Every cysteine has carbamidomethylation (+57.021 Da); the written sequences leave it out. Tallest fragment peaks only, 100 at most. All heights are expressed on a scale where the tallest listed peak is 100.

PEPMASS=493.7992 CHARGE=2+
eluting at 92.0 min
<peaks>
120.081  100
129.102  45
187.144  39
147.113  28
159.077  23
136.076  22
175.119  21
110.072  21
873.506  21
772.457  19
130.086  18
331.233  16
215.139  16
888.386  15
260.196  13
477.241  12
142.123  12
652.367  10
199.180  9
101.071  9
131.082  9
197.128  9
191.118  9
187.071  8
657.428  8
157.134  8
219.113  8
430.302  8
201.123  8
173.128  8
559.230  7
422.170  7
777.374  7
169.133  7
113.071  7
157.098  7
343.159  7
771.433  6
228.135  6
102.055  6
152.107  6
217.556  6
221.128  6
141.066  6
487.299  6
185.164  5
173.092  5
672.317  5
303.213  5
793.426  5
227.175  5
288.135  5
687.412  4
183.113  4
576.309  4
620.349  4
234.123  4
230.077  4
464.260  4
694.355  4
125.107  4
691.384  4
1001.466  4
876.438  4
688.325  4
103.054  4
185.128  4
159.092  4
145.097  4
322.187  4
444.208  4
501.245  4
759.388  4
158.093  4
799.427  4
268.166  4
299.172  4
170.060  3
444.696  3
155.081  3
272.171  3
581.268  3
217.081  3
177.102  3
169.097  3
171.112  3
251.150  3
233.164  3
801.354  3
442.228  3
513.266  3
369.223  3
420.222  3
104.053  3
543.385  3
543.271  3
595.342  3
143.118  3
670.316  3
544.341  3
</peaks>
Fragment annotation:
129.102	y1-H2O
130.086	y1-NH3
147.113	y1
187.144	a2
197.128	b2-H2O
215.139	b2
260.196	y2
331.233	y3
343.159	int. DNL
430.302	y4
442.228	int. DNLV
444.208	b4
543.385	y5
657.428	y6
772.457	y7
873.506	y8
Suggested sequence: LTDNLVALK
Probability correct: 99%
Modified residues: none; Chemical formula: C44H79N11O14; Theoretical neutral mass: 985.5808 Da; Mass error: +3.1 ppm; Bonds covered: 8 of 8; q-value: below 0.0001; Protein's organism: Homo sapiens

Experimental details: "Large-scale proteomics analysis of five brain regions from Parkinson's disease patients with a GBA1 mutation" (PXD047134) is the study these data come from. Sample origin: Homo sapiens. The sample: material: brain tissue; clinical group: idiopathic Parkinson's disease. Peptides were generated by digestion with trypsin. Acquired on Q Exactive HF with HCD.